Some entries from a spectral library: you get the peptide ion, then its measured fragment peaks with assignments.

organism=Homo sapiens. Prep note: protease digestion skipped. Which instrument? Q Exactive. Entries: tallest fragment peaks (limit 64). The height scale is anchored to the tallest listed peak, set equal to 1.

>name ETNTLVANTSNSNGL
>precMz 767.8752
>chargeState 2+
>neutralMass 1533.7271
136.076 ... 0.14
152.057 ... 0.20
189.124 ... 0.13 y2
198.087 ... 0.14 int(TN-H2O)
202.082 ... 0.31 int(SN)
213.088 ... 0.11 b2-H2O
215.140 ... 0.14 int(TL)
216.098 ... 0.21 int(TN)
231.098 ... 0.13 b2
285.156 ... 0.13 y3-H2O
286.139 ... 0.17 y3-NH3
299.133 ... 0.11
327.130 ... 0.18 b3-H2O
327.166 ... 0.12
329.183 ... 0.11 int(NTL)
345.140 ... 0.13 b3
372.189 ... 0.16 y4-H2O
400.185 ... 0.12
410.167 ... 0.80
412.220 ... 0.11
428.179 ... 0.76 b4-H2O
446.186 ... 0.39 b4
470.198 ... 0.16
495.247 ... 0.19
511.288 ... 0.11
513.268 ... 0.14
514.258 ... 0.13
523.255 ... 0.42
524.248 ... 0.14
531.278 ... 0.22 a5
541.261 ... 1.00 b5-H2O
557.228 ... 0.16
559.274 ... 0.35 b5
573.258 ... 0.13 y6-H2O
574.252 ... 0.18 y6-NH3
575.246 ... 0.14
613.327 ... 0.11
622.324 ... 0.11
623.312 ... 0.10
637.220 ... 0.11
640.331 ... 0.35 b6-H2O
641.316 ... 0.14 b6-NH3
657.281 ... 0.17
658.246 ... 0.12
658.344 ... 0.20 b6
674.313 ... 0.16 y7-H2O
675.291 ... 0.27 y7-NH3
692.322 ... 0.13 y7
712.257 ... 0.13
712.365 ... 0.11
729.385 ... 0.12 b7
771.330 ... 0.16
772.319 ... 0.11
788.356 ... 0.13 y8-H2O
789.338 ... 0.20 y8-NH3
842.365 ... 0.19
843.355 ... 0.20
859.391 ... 0.21 y9-H2O
860.380 ... 0.46 y9-NH3
877.400 ... 0.23 y9
941.439 ... 0.15
942.430 ... 0.11
958.444 ... 0.19
986.518 ... 0.26
END
Match confidence: 99%

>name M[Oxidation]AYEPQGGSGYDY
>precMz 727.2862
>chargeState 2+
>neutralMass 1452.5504
136.076 ... 1.00 imm(Y)
165.055 ... 0.17
182.081 ... 0.50 y1
191.085 ... 0.16 a2
193.097 ... 0.13 int(GY-CO)
219.080 ... 0.42 b2
221.092 ... 0.11 int(GY)
226.118 ... 0.17 int(PQ)
233.093 ... 0.05
237.087 ... 0.05
251.102 ... 0.24
262.071 ... 0.13
279.098 ... 0.30 y2-H2O
283.139 ... 0.09 int(PQG)
290.114 ... 0.05 int(SGY-H2O)
293.113 ... 0.14 int(YE)
297.108 ... 0.58 y2
308.124 ... 0.04 int(SGY)
318.145 ... 0.08 b3-CH4SO
336.118 ... 0.16 int(GYD)
337.152 ... 0.07
340.161 ... 0.08 int(PQGG)
354.148 ... 0.11 a3
364.139 ... 0.06
382.142 ... 0.58 b3
392.153 ... 0.07
394.173 ... 0.14
404.157 ... 0.04
409.184 ... 0.05
422.167 ... 0.09
423.150 ... 0.12 int(SGYD)
427.195 ... 0.07 int(PQGGS)
447.188 ... 0.16 b4-CH4SO
451.193 ... 0.06
460.175 ... 0.06 y3
466.203 ... 0.05
483.190 ... 0.07 a4
484.216 ... 0.07 int(PQGGSG)
511.186 ... 0.47 b4
519.182 ... 0.10
537.194 ... 0.12
619.285 ... 0.17
630.253 ... 0.04
647.280 ... 0.10
672.293 ... 0.05 b6-CH4SO
700.264 ... 0.06 y7-H2O
718.274 ... 0.14 y7
736.295 ... 0.17 b6
744.301 ... 0.08
745.281 ... 0.14
762.305 ... 0.68
793.315 ... 0.11 b7
850.341 ... 0.13 b8
907.359 ... 0.04
908.341 ... 0.05
925.368 ... 0.06 y9-H2O
926.352 ... 0.05 y9-NH3
930.399 ... 0.05 b10-CH4SO
937.369 ... 0.08 b9
943.377 ... 0.54 y9
976.376 ... 0.12 b10-H2O
994.393 ... 0.22 b10
1111.444 ... 0.05
1157.450 ... 0.10 b11
END
Match confidence: 99%

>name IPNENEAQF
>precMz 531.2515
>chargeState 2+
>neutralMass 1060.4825
120.076 ... 0.34
123.044 ... 0.11
126.055 ... 0.09
127.039 ... 0.11
129.102 ... 0.19
136.076 ... 0.26
155.034 ... 0.34
156.066 ... 0.23
165.054 ... 0.08
166.086 ... 0.67 y1
174.076 ... 0.18
183.077 ... 0.08
183.149 ... 0.36 a2
187.060 ... 0.21
204.087 ... 0.08
205.070 ... 0.11
211.144 ... 0.29 b2
231.087 ... 0.09
231.113 ... 0.16
234.134 ... 0.21
235.119 ... 0.14
240.098 ... 0.14
247.081 ... 0.09
276.133 ... 0.21 y2-H2O
277.118 ... 0.29 y2-NH3
291.109 ... 0.12
331.099 ... 0.27
341.146 ... 0.14 int(PNE)
363.156 ... 0.11
435.185 ... 0.13
454.227 ... 0.09 b4
455.188 ... 0.13 int(PNEN)
468.294 ... 0.09
499.211 ... 0.08
512.200 ... 0.08
534.296 ... 0.19
540.332 ... 0.12
567.209 ... 0.09
568.272 ... 0.26 b5
584.231 ... 0.21 int(PNENE)
605.330 ... 0.24
638.241 ... 0.09
655.266 ... 0.21 int(PNENEA)
657.277 ... 0.51
670.380 ... 0.15
680.284 ... 0.08 b6-NH3
697.313 ... 1.00 b6
723.323 ... 0.10
734.371 ... 0.18
735.377 ... 0.39
737.371 ... 0.09
740.349 ... 0.17
751.327 ... 0.15 b7-NH3
768.351 ... 0.34 b7
784.459 ... 0.10
785.367 ... 0.10
804.316 ... 0.09
848.458 ... 0.11
849.460 ... 0.36
896.422 ... 0.08
913.524 ... 0.09
946.513 ... 0.44
996.565 ... 0.28
1213.659 ... 0.12
END
Match confidence: 99%